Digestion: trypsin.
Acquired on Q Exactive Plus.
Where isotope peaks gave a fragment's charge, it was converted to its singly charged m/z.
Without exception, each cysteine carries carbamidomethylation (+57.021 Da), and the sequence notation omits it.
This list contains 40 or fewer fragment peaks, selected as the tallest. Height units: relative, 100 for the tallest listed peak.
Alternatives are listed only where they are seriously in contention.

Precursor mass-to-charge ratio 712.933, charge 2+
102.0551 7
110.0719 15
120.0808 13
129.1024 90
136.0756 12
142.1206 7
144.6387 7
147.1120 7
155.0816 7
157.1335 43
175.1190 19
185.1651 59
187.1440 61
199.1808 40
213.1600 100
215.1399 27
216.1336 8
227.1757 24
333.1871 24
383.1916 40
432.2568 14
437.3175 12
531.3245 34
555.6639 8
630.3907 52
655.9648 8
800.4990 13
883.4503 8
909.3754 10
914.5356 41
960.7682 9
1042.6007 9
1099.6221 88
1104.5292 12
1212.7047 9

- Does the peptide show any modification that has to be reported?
  No, nothing to report.

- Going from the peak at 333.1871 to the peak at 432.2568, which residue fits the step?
  The two peaks differ by 99.0697; this matches valine (V), residue mass 99.0684.

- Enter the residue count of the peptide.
  A total of 14 residues.

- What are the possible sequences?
  VLIGQNGIVVVTGR (99%)

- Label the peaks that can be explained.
  175.12 y1, 185.17 a2, 199.18 int. LI-CO, 213.16 b2, 227.18 int. LI, 333.19 y3, 432.26 y4, 531.32 y5, 630.39 y6, 800.50 y8, 914.54 y9, 1042.60 y10, 1099.62 y11, 1212.70 y12

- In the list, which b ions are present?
  b2.